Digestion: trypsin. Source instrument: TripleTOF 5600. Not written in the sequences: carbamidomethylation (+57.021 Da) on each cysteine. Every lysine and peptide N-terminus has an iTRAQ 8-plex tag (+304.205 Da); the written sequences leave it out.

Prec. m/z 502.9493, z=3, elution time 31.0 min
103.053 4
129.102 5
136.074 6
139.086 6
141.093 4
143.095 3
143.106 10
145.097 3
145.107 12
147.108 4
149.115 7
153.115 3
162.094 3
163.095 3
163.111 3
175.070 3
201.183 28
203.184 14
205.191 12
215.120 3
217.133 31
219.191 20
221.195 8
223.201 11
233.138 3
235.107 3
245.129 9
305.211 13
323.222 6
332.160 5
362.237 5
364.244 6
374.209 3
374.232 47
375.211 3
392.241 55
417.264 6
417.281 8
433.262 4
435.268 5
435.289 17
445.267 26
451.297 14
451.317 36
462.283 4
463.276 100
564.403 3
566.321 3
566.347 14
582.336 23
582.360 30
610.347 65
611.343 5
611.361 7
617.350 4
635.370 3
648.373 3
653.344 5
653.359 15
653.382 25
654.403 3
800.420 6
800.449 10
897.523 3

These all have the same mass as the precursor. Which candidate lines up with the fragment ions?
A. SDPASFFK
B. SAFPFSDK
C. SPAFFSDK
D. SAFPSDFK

Candidate B. Tally of matched b and y ions: 2 for A, 7 for B, 5 for C and 5 for D.

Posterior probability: 99%
Fragment ions: 463.276: b2 | 610.347: b3 | 392.241: b1 | 451.317: y1 | 217.133: internal-FP-CO | 582.360: a3 | 445.267: b2-H2O | 653.382: y3 | 435.289: a2 | 566.347: y2 | 305.211: cleaved tag | 800.449: y4 | 245.129: internal-FP | 364.244: a1 | 332.160: internal-PFS | 635.370: y3-H2O | 235.107: internal-FS